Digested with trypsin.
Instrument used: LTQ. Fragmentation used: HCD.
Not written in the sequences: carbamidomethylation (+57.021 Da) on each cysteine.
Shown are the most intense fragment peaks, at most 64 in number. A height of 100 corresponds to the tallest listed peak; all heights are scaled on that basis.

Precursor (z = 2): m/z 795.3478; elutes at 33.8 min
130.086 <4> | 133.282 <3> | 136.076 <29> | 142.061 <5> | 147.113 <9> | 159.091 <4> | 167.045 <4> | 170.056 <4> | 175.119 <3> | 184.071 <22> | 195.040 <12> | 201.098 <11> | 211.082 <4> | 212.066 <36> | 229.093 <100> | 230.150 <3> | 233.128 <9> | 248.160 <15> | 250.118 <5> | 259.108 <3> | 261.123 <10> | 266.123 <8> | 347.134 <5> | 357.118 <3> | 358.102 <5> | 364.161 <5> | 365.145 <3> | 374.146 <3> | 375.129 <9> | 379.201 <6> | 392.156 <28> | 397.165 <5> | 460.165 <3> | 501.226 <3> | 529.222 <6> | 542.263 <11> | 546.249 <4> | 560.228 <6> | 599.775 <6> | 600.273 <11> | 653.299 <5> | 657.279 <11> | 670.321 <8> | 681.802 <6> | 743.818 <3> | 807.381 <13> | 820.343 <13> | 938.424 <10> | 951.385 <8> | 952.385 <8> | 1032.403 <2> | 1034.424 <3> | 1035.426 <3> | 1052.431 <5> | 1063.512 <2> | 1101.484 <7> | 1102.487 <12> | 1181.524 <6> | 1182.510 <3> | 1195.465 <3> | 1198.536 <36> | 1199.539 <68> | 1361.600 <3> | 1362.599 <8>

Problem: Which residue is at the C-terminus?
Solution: K = lysine.

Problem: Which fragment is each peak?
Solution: 130.086 -> y1-NH3, 136.076 -> Y immonium, 147.113 -> y1, 201.098 -> a2, 211.082 -> b2-H2O, 212.066 -> b2-NH3, 229.093 -> b2, 230.150 -> y2-H2O, 233.128 -> int. YP-CO, 248.160 -> y2, 261.123 -> int. YP, 266.123 -> int. HQ, 364.161 -> a3, 374.146 -> b3-H2O, 375.129 -> b3-NH3, 379.201 -> y3, 392.156 -> b3, 397.165 -> int. MHQ, 529.222 -> int. PYMH, 542.263 -> y4, 560.228 -> int. YMHQ, 599.775 -> y9^2+, 653.299 -> y5-NH3, 657.279 -> int. PYMHQ, 670.321 -> y5, 807.381 -> y6, 820.343 -> int. PYMHQY, 938.424 -> y7, 1101.484 -> y8, 1198.536 -> y9, 1361.600 -> y10

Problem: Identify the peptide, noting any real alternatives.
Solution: NNYPYMHQYMTK
Probability correct: 99%

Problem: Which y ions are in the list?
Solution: y1, y2, y3, y4, y5, y6, y7, y8, y9 and y10.